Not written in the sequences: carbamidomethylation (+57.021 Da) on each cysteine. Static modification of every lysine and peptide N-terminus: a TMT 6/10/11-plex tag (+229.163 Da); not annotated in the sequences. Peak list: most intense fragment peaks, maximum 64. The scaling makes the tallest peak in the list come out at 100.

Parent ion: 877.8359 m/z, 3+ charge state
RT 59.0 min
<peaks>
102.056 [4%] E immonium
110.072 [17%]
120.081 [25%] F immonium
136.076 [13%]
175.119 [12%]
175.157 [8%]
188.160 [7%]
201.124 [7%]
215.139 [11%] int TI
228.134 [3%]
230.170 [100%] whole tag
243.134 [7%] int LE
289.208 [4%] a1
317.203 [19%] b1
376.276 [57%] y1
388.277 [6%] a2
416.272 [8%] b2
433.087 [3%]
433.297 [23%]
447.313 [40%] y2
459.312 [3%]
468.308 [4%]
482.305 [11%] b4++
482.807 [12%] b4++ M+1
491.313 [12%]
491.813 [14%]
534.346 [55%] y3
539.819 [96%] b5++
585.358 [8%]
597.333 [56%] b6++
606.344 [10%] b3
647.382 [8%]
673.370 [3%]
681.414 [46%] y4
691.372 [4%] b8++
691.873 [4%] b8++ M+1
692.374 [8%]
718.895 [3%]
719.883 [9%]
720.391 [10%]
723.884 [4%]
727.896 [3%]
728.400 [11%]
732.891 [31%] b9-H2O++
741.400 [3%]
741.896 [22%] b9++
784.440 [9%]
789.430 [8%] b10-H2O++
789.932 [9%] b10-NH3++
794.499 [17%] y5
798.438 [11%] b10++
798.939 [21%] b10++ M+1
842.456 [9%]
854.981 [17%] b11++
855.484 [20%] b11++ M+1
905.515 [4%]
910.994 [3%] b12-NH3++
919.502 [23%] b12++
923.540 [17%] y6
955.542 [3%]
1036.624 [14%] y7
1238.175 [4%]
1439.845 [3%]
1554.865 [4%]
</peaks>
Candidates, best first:
1. SVW(kyn)KDDTSTILELFSAK, probability 90%
Modified residues: oxidation to kynurenine on W3
Mass error: +3.2 ppm
Share of listed intensity explained: 77%
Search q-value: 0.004
Protein match: Titin (Ttn, A2ASS6)
Residues: 5703-5719
Measured neutral mass: 2630.486 Da
Stretches of unproven order: T7-S8

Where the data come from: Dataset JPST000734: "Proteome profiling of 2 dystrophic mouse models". This sample is of Mus musculus origin. Sample details: strain: C57BL/6 background; material: tibialis anterior muscle; health: mixed: healthy and Duchenne muscular dystrophy models; multiplexed genotypes: wild type, mdx, mdx52 (3 mice each); fraction: IEF fraction 45. The digesting enzyme was trypsin. Precursors were fragmented using HCD; instrument: Q Exactive.